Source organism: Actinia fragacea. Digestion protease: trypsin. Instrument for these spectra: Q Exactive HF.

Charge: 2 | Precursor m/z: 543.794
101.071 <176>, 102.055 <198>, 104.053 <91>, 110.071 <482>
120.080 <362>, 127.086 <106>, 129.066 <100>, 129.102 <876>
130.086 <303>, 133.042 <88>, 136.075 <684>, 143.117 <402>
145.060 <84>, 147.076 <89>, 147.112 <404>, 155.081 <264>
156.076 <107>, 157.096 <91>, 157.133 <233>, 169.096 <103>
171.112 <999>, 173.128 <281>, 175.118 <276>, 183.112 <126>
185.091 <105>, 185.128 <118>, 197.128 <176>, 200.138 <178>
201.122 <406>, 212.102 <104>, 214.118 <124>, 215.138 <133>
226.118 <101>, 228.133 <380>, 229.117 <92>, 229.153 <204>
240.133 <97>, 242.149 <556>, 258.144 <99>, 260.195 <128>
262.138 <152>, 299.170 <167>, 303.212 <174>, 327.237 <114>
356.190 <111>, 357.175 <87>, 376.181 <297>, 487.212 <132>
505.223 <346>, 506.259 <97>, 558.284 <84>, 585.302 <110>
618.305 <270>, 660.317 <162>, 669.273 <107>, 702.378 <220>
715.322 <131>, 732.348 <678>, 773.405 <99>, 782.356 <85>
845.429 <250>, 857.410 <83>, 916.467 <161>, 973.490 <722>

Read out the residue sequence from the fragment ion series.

Precursor m/z 543.794 at 2+ works out to 1085.573 Da neutral mass.

y series (read from the C-terminus; start 19.018, water plus a proton):
y1 147.112: +128.094 = K
y2 262.138: +115.026 = D
y3 376.181: +114.043 = N
y4 505.223: +129.042 = E
y5 618.305: +113.082 = L/I
y6 732.348: +114.043 = N
y7 845.429: +113.081 = L/I
y8 916.467: +71.038 = A
y9 973.490: +57.023 = G
The whole peptide (MH+) lies 113.09 above the last y ion, matching L/I

The b ions, taken from the N-terminus, build up from a proton (1.007):
b2 171.112: +170.105 = perhaps A + V, or G + L/I (order unknown)
b3 242.149: +71.037 = A

The peptide that matches is IGAINIENDK, with a calculated mass of 1085.572 Da. The mass differences alone cannot distinguish L from I.

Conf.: 0.99
Peak annotations: 102.06 -> E immonium | 129.10 -> y1-18 | 130.09 -> y1-17 | 143.12 -> a2 | 147.11 -> y1 | 171.11 -> b2 | 242.15 -> b3 | 262.14 -> y2 | 299.17 -> int. AIN | 356.19 -> int. GAIN | 357.18 -> int. NIE | 376.18 -> y3 | 487.21 -> y4-18 | 505.22 -> y4 | 618.31 -> y5 | 715.32 -> y6-17 | 732.35 -> y6 | 845.43 -> y7 | 916.47 -> y8 | 973.49 -> y9